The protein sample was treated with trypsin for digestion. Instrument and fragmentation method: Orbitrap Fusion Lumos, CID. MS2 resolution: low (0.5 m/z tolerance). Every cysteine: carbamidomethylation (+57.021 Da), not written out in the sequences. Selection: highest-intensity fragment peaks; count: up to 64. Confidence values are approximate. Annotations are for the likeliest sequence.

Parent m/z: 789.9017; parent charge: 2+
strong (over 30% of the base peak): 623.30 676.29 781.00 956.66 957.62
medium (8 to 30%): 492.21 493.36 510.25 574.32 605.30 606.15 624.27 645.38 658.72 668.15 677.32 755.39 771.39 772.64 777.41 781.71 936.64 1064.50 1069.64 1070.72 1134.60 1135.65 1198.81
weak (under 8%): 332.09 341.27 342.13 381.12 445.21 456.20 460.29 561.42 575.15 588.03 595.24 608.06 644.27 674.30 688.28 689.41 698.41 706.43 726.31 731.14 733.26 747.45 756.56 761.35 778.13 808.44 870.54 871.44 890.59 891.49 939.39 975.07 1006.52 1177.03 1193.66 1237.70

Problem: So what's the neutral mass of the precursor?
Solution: Applying (m/z − 1.00728) × 2 yields 1577.789 Da.

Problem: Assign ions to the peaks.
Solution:
- 381.12: b3
- 492.21: b4-H2O
- 510.25: b4
- 595.24: a5
- 605.30: b5-H2O
- 606.15: b5-H2O isotope
- 623.30: b5
- 624.27: b5 isotope
- 777.41: b7
- 781.00: precursor-H2O 2+
- 956.66: y9
- 957.62: y9 isotope
- 1069.64: y10
- 1070.72: y10 isotope
- 1134.60: a11
- 1198.81: y11

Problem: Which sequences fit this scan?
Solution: ENHEIPGASNLIER 0.99

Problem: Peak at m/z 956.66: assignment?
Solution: You are looking at y9 at m/z 956.66, which corresponds to the last 9 residues (PGASNLIER), charge 1+.

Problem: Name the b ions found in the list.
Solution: b3, b4, b5 and b7.

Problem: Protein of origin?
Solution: HAD family hydrolase (H641_05761, U1EXL8), residues 21 to 34.

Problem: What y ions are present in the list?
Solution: y9, y10 and y11.